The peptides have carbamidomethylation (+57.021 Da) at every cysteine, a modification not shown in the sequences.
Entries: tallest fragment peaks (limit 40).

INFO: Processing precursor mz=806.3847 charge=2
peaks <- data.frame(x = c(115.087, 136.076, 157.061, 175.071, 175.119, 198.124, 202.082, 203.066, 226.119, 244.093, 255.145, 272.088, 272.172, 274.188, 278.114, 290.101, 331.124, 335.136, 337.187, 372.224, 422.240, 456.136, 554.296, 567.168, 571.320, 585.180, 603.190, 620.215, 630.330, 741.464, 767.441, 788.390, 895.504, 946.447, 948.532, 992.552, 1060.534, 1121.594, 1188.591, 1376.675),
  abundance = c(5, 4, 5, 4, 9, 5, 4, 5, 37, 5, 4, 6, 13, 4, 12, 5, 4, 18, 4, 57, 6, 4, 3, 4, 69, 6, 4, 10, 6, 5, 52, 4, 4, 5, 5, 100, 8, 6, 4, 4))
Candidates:
#1 SSDSNEPQPVPTTPR [99%]
Mods: none | Molecular formula: C66H106N20O27 | Theoretical neutral mass: 1610.7536 Da | Mass error: +0.8 ppm | Neutral mass: 1610.755 Da | Order not fixed by the main ion series: S4-N5, P9-V10, P11-T13
Interpreted peaks: 175.119: y1, 272.172: y2, 571.320: y5, 767.441: y7, 895.504: y8, 992.552: y9, 1121.594: y10, 175.071: b2, 290.101: b3, 620.215: b6, 255.145: y2-NH3, 554.296: y5-NH3, 157.061: b2-H2O, 272.088: b3-H2O, 603.190: b6-NH3, 198.124: internal PQ-CO, 202.082: internal SN, 203.066: internal SD, 226.119: internal PQ, 244.093: internal NE, 331.124: internal SNE, 422.240: internal PQPV

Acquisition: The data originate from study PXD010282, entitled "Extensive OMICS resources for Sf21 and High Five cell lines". Species listed for the study: Spodoptera frugiperda and Trichoplusia ni. Experimental condition: strain: Sf21; material: cells; extract: tryptic peptides, high pH reversed-phase prefractionated; method: MaxQuant Andromeda peak list, HCD FTMS. Digestion enzyme: trypsin. The software merged each recognised isotope cluster into one peak at charge 1.